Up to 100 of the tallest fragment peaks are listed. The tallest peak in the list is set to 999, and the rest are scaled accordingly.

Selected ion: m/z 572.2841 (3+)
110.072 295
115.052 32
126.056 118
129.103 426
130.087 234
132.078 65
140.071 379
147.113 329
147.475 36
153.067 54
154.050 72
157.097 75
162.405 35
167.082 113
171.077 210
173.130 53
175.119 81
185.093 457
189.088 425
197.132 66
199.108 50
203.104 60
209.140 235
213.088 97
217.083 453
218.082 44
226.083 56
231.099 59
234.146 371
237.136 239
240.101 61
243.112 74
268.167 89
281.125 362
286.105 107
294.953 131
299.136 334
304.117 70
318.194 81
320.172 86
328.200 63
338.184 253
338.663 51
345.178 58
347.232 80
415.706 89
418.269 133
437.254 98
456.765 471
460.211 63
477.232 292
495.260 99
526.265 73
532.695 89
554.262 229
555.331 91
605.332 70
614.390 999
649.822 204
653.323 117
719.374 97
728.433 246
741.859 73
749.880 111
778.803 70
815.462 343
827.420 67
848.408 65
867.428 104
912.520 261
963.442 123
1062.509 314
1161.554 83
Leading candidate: SESLHVVDENKNESK (0.99)
Mods: none; Molecular formula: C70H115N21O29; Monoisotopic mass: 1713.8170 Da; Protein: Biorientation of chromosomes in cell division protein 1-like 1 (BOD1L1, Q8NFC6); Observed mass: 1713.830 Da; Order not shown by the fragments: S1-E2, N12-E13
Matched peaks: 110.072 (imm(H)), 129.103 (y1-H2O), 130.087 (y1-NH3), 147.113 (y1), 189.088 (a2), 217.083 (b2), 234.146 (y2), 286.105 (b3-H2O), 304.117 (b3), 320.172 (SLH-H2O internal), 338.184 (SLH internal), 345.178 (y3-H2O), 415.706 (y7-H2O^2), 437.254 (SLHV internal), 460.211 (y4-NH3), 477.232 (y4), 526.265 (a5), 554.262 (b5), 605.332 (y5), 649.822 (y11^2), 653.323 (b6), 719.374 (y6), 749.880 (y13^2), 848.408 (y7), 867.428 (b8), 963.442 (y8), 1062.509 (y9), 1161.554 (y10)

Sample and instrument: Origin (species): Homo sapiens. Fragmentation used: HCD.